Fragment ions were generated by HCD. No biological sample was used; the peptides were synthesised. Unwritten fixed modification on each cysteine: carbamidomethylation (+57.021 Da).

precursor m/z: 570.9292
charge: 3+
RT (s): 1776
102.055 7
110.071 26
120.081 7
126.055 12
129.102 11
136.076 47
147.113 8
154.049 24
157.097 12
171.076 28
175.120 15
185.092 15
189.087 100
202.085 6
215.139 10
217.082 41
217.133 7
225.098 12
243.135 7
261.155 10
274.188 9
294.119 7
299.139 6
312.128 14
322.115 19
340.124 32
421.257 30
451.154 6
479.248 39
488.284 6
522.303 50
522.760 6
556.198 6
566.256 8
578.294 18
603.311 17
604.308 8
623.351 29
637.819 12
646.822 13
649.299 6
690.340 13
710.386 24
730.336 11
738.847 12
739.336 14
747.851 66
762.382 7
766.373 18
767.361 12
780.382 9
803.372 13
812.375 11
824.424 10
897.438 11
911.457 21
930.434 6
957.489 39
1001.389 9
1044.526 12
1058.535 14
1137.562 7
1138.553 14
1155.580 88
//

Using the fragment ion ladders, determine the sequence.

Precursor: m/z 570.9292; charge: 3+; neutral mass: 1709.766 Da.

y-ion ladder, read starting at the C-terminus, from H2O plus a proton (19.018):
y1 175.120: +156.102 = R
y2 274.188: +99.068 = V
y3 421.257: +147.069 = F
y4 522.303: +101.046 = T
y5 623.351: +101.048 = T
y6 710.386: +87.035 = S
y7 824.424: +114.038 = N
y8 911.457: +87.033 = S
y9 1058.535: +147.078 = F
y10 1155.580: +97.045 = P
Final y -> MH+: 555.19 = a gap, left open

Start at 1.007 (a proton) and follow the b series from the N-terminus:
b2 217.082: +216.075 = a mass that would fit D + T, or E + S
b? 556.198: +339.116 = a gap, left open
b? 1001.389: +445.191 = a gap, left open

These steps get as far as {216.075}{339.116}PFSNSTTFVR, leaving the gaps open.

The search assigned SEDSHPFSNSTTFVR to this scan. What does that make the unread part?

SE accounts for the 216.075 gap (calc. 216.075).
DSH accounts for the 339.116 gap (calc. 339.118).
The peptide's calculated mass is 1709.765 Da.

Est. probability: 99%
Interpreted peaks:
immonium E: 102.06
immonium H: 110.07
immonium F: 120.08
y1: 175.12
a2: 189.09
b2: 217.08
int SH: 225.10
y2: 274.19
int DSH-H2O: 322.12
int DSH: 340.12
y3: 421.26
y4: 522.30
b5: 556.20
y10^2+: 578.29
y5: 623.35
y11-H2O^2+: 637.82
y11^2+: 646.82
y12^2+: 690.34
y6: 710.39
y13-H2O^2+: 738.85
y13-NH3^2+: 739.34
y13^2+: 747.85
y14-H2O^2+: 803.37
y14^2+: 812.38
y7: 824.42
y8: 911.46
b9: 1001.39
y9: 1058.54
y10-H2O: 1137.56
y10-NH3: 1138.55
y10: 1155.58